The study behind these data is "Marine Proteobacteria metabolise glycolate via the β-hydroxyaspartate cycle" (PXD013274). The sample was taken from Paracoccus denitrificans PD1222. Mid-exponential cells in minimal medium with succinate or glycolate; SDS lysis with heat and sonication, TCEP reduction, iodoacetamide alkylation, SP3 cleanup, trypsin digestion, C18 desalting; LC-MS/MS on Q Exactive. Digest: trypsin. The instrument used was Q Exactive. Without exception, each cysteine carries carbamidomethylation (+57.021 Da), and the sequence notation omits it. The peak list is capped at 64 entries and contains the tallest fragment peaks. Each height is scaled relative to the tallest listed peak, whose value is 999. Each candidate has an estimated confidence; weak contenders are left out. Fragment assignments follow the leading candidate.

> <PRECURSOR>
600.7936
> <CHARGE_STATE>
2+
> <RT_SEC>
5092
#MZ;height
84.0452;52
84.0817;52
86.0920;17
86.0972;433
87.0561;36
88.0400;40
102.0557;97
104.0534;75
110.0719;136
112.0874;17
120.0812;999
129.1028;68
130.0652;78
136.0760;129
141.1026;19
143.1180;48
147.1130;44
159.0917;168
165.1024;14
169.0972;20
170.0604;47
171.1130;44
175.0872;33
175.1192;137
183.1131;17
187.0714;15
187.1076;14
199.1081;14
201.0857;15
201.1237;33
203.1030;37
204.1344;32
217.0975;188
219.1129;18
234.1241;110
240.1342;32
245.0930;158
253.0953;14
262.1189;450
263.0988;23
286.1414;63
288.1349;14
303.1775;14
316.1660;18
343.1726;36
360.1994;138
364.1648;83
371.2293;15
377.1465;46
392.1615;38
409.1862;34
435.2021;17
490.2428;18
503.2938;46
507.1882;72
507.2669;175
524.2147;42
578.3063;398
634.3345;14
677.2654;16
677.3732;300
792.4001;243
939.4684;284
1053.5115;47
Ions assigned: {"175.1192": "y1 +R", "303.1775": "y3 +GA", "360.1994": "y4 +G", "507.2669": "y5 +F", "578.3063": "y6 +A", "677.3732": "y7 +V", "792.4001": "y8 +D", "939.4684": "y9 +F", "1053.5115": "y10 +N", "262.1189": "b2 +FN", "409.1862": "b3 +F", "524.2147": "b4 +D", "343.1726": "y4-17", "490.2428": "y5-17", "245.0930": "b2-17", "392.1615": "b3-17", "507.1882": "b4-17", "234.1241": "a2", "143.1180": "int. VA-28", "171.1130": "int. VA", "219.1129": "int. AF", "286.1414": "int. DVA", "377.1465": "int. NFD", "87.0561": "Imm-N", "88.0400": "Imm-D", "112.0874": "Imm-R-17", "120.0812": "Imm-F"}
Call: FNFDVAFGGAR (confidence 99%)
Formula: C56H77N15O15
Calculated mass: 1199.5724 Da
Backbone bonds with an ion: 9 of 10
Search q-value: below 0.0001
Protein match: Sulfate adenylyltransferase subunit 2 (cysD, A1BAB5)
Residues: 135-145
Species: Paracoccus denitrificans
Residues whose order the peaks leave open: G9-A10